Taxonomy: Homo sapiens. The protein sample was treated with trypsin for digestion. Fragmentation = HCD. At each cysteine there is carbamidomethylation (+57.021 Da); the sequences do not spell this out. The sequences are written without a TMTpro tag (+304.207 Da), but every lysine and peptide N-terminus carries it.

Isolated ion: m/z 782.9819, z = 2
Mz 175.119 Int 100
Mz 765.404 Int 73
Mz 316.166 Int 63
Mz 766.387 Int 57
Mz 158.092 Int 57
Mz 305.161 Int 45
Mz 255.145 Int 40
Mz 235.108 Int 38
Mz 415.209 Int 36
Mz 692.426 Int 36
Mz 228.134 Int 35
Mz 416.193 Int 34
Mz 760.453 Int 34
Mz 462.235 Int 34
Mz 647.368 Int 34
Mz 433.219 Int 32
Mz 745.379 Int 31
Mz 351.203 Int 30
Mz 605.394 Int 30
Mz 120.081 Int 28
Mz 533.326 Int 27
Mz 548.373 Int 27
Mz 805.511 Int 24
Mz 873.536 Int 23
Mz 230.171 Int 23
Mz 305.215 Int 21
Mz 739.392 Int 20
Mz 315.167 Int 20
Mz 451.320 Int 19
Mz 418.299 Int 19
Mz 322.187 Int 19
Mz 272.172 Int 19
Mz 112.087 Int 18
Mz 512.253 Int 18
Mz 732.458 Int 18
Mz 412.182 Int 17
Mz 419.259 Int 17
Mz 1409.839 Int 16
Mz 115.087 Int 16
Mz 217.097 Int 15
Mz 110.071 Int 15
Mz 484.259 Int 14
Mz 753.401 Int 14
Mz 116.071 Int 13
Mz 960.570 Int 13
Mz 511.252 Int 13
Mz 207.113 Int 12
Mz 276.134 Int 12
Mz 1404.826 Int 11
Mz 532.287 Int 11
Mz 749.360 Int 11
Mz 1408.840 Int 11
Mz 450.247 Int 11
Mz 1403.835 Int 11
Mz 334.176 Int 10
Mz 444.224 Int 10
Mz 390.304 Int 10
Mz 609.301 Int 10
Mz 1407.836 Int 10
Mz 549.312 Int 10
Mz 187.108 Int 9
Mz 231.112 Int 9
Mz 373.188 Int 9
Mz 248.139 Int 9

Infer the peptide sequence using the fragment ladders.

The precursor m/z of 782.9819 at charge 2+ translates to a neutral mass of 1563.949 Da.

y series (read from the C-terminus; start 19.018, water plus a proton):
y1 451.320: +432.302 = K(+304.21)
y2 548.373: +97.053 = P
y3 605.394: +57.021 = G
y4 692.426: +87.032 = S
y5 805.511: +113.085 = L/I
Last y -> MH+ (whole peptide): 759.45 = a gap that this step does not resolve

b ladder, starting at 1.007 for a proton, read from the N-terminus:
b1 418.299: +417.292 = L/I with the terminal +304.21
b2 533.326: +115.027 = D
b3 647.368: +114.042 = N
b4 760.453: +113.085 = L/I
b5 873.536: +113.083 = L/I
b6 960.570: +87.034 = S
Remaining mass between the last b ion and MH+ - H2O: 586.38 = a gap that this step does not resolve

Peptide: LDNILSGPK | calculated mass: 1563.948 Da. The masses do not tell L from I, so that choice is not read from the ladders.

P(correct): 99%
Peak assignments: 451.320 is y1, 548.373 is y2, 605.394 is y3, 692.426 is y4, 805.511 is y5, 418.299 is b1, 533.326 is b2, 647.368 is b3, 760.453 is b4, 873.536 is b5, 960.570 is b6, 390.304 is a1, 732.458 is a4, 305.215 is intact tag